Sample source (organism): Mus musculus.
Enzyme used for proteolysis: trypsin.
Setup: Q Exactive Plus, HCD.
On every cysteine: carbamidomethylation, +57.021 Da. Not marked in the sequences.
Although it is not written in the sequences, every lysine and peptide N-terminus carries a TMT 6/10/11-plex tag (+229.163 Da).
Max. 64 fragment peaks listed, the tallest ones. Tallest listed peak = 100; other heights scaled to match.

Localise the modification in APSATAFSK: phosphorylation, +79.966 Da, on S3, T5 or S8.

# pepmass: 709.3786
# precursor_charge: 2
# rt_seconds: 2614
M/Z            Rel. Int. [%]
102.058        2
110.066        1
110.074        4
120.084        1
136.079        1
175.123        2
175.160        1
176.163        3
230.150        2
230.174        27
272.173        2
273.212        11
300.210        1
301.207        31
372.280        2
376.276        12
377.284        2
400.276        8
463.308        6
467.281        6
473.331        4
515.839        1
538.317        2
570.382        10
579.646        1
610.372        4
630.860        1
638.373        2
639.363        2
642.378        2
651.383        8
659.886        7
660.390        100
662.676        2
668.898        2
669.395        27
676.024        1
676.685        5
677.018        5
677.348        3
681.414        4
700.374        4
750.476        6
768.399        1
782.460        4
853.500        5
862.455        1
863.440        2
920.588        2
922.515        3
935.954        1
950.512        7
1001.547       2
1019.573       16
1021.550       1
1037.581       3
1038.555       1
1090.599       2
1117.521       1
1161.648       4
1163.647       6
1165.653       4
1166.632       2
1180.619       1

Fits S3, not T5: y5 at 782.460 and y6 at 853.500. Looking at y2 at 463.308, y3 at 610.372 and y6 at 853.500, the match is with S3, not with S8. The modification is on S3: APS(ph)ATAFSK.

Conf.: confident, 99%
Marked peaks:
273.212: a1
301.207: b1
376.276: y1
463.308: y2
467.281: b3-H3PO4
538.317: b4-H3PO4
610.372: y3
639.363: b5-H3PO4
660.390: p-H3PO4²⁺
681.414: y4
700.374: p-H2O²⁺
782.460: y5
853.500: y6
922.515: y7-H3PO4
1019.573: y8-H3PO4